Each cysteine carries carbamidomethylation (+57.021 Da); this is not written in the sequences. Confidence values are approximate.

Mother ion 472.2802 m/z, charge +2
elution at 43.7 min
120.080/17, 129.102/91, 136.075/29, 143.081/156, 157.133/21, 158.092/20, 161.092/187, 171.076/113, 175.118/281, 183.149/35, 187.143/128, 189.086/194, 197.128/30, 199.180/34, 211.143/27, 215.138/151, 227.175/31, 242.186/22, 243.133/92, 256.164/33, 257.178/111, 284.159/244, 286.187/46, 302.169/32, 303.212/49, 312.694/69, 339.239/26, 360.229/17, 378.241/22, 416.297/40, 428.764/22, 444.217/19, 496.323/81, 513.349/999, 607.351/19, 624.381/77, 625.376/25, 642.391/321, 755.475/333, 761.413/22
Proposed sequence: STLEPLKR
Est. probability: 0.99
Mods: none; Calculated monoisotopic mass: 942.5498 Da; Precursor mass error: -4.2 ppm; Matched intensity: 88%; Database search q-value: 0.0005; From protein: Acidic leucine-rich nuclear phosphoprotein 32 family member B (Anp32b, Q9EST5); Residues: 104-111; Species: Mus musculus; Precursor neutral mass: 942.546 Da; Residues whose order the peaks leave open: none
Labelled peaks: 175.12 y1+ +R, 303.21 y2+ +K, 416.30 y3+ +L, 513.35 y4+ +P, 257.18 y4++, 642.39 y5+ +E, 755.48 y6+ +L, 378.24 y6++, 428.76 y7++ +T, 189.09 b2+ +ST, 302.17 b3+ +L, 158.09 y1-NH3+, 286.19 y2-NH3+, 496.32 y4-NH3+, 624.38 y5-H2O+, 312.69 y5-H2O++, 171.08 b2-H2O+, 284.16 b3-H2O+, 161.09 a2+, 183.15 int(PL-CO), 187.14 int(TL-CO), 197.13 int(TL-H2O), 211.14 int(PL), 215.14 int(TL), 242.19 int(LK), 243.13 int(LE), 339.24 int(PLK)

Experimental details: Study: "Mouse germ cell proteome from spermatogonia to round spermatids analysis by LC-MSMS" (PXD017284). Species of origin: Mus musculus. Conditions of this sample: material: male germ cells; fraction: fraction 3. Proteins were proteolysed with trypsin. Acquired on Q Exactive HF with HCD.